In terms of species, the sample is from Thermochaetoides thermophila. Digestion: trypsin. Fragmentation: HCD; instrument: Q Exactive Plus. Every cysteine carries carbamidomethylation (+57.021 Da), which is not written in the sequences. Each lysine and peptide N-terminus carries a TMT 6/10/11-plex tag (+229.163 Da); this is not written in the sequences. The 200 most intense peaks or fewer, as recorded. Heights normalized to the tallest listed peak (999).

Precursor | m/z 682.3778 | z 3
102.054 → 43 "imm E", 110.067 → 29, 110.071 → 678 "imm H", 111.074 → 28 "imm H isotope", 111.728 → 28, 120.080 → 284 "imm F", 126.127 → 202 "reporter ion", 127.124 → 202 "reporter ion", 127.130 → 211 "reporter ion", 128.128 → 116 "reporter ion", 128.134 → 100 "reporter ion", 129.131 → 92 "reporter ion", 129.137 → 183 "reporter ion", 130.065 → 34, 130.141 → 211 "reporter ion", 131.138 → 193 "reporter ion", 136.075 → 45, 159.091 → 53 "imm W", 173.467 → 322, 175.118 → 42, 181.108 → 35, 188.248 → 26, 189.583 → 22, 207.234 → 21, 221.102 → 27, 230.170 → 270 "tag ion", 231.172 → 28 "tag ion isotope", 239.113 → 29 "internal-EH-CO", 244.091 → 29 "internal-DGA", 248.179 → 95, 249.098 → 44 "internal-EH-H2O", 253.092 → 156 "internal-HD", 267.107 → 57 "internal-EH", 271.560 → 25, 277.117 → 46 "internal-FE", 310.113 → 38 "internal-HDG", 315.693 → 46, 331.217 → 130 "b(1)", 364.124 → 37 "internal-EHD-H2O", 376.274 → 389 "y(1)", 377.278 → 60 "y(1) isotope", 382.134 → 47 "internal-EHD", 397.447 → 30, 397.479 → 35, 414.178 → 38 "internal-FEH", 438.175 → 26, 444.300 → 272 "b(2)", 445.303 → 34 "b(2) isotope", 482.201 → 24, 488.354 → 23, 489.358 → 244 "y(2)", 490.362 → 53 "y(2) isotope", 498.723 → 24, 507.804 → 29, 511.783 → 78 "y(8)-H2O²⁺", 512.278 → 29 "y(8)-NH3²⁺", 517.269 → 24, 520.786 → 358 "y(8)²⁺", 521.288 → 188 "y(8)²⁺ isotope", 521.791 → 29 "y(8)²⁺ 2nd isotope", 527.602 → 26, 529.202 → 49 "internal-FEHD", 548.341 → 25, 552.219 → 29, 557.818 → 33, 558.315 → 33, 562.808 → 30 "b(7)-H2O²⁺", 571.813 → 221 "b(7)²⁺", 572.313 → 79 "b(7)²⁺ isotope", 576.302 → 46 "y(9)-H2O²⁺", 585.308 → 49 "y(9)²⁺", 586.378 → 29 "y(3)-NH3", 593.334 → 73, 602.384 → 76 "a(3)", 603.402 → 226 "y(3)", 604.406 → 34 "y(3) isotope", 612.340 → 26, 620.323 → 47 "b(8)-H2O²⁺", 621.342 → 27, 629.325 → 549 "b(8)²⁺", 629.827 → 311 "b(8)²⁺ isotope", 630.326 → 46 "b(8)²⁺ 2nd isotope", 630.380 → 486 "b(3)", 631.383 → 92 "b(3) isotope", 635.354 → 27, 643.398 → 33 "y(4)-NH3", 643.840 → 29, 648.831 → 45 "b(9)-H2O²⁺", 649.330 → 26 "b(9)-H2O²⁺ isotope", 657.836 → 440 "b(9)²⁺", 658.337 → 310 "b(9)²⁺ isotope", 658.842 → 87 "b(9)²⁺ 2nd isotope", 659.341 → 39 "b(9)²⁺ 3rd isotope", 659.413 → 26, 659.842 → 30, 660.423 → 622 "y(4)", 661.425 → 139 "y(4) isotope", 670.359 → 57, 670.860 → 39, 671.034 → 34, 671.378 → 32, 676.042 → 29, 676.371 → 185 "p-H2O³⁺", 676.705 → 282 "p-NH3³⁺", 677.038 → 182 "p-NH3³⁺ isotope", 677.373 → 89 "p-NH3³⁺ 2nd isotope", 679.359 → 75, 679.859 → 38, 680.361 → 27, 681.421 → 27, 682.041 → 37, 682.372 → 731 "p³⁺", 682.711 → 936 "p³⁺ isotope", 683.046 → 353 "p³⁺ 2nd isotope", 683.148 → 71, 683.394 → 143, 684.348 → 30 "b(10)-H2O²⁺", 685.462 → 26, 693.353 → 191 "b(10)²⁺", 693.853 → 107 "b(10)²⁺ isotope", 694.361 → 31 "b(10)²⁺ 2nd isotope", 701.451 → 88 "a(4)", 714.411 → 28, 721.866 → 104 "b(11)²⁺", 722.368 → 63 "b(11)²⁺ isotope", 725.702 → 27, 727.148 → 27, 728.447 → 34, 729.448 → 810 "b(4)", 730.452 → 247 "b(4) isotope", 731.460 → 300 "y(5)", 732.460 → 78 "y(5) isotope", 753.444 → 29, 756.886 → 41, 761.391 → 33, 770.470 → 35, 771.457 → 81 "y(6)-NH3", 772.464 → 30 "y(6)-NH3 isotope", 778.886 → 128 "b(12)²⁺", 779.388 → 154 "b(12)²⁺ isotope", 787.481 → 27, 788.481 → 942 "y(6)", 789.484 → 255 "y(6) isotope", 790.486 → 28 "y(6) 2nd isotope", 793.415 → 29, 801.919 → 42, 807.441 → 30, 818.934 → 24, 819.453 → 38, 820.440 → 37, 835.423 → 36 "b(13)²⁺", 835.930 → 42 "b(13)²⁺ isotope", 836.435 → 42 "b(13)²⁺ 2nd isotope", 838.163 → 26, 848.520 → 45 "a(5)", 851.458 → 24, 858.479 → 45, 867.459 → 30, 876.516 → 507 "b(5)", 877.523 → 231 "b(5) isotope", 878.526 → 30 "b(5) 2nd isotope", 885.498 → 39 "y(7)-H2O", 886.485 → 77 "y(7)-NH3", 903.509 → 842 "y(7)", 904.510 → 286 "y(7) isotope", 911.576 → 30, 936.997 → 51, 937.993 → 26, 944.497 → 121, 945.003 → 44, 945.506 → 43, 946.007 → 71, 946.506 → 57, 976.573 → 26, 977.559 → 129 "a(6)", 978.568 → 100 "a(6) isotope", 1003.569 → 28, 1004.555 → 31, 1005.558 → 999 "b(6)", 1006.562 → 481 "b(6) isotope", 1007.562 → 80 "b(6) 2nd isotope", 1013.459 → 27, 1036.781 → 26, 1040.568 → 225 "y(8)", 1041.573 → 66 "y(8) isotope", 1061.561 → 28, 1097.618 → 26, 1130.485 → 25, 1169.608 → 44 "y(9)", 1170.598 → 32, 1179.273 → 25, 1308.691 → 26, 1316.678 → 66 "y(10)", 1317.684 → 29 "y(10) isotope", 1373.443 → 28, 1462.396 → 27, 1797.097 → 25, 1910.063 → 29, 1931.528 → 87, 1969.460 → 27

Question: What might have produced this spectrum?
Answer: TIWVFEHDGAGNLK [99%]

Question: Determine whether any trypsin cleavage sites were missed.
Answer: No missed cleavages.

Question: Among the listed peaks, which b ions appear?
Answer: b1, b2, b3, b4, b5, b6, b7, b8, b9, b10, b11, b12 and b13.